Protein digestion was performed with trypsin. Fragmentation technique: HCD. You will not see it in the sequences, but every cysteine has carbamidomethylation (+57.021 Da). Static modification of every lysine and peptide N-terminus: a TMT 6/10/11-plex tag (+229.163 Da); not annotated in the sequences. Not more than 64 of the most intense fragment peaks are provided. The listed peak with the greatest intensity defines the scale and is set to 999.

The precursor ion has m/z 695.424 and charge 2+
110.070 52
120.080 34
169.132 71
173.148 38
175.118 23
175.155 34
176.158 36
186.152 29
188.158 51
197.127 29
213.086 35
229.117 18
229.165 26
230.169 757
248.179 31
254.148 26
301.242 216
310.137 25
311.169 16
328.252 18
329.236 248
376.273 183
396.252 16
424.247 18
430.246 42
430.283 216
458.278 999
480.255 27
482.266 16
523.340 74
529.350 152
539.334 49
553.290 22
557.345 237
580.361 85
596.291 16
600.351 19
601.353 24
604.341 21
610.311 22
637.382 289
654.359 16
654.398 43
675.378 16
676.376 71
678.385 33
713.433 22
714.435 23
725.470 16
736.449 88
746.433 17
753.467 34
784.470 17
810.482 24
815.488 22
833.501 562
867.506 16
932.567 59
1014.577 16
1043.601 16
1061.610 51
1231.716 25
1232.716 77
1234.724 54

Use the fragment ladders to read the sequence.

At charge 2+, a precursor m/z of 695.424 gives a neutral mass of 1388.833 Da.

The y-ion series, read from the C-terminus, with a start of 19.018 (water plus a proton):
y1 376.273: +357.255 = K(+229.16)
y2 523.340: +147.067 = F
y3 580.361: +57.021 = G
y4 637.382: +57.021 = G
y5 736.449: +99.067 = V
y6 833.501: +97.052 = P
y7 932.567: +99.066 = V
y8 1061.610: +129.043 = E
Beyond the last y ion, up to the whole peptide (MH+): 328.23 = V with the terminal +229.16

For the b series, read from the N-terminus and start from a proton (1.007):
b1 329.236: +328.229 = V with the terminal +229.16
b2 458.278: +129.042 = E
b3 557.345: +99.067 = V
b4 654.398: +97.053 = P
b5 753.467: +99.069 = V
b6 810.482: +57.015 = G
b7 867.506: +57.024 = G
b8 1014.577: +147.071 = F
Going from the last b ion to the whole peptide (MH+ minus water): 357.25 = K(+229.16)

The matched peptide reads VEVPVGGFK and has a calculated mass of 1388.843 Da.

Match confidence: 0.99
Marked peaks: b2 458.278 | whole tag 230.169 | y6 833.501 | y4 637.382 | b1 329.236 | b3 557.345 | a1 301.242 | a2 430.283 | y1 376.273 | a3 529.350 | y5 736.449 | y3 580.361 | y2 523.340 | internal VP-CO 169.132 | y7 932.567 | y8 1061.610 | b3-H2O 539.334 | b4 654.398 | b5 753.467 | Imm-F 120.080 | internal VP 197.127 | internal PVG 254.148 | b6 810.482 | internal EV 229.117 | b8 1014.577 | b7 867.506 | a5 725.470 | internal PVGG 311.169 | y8-H2O 1043.601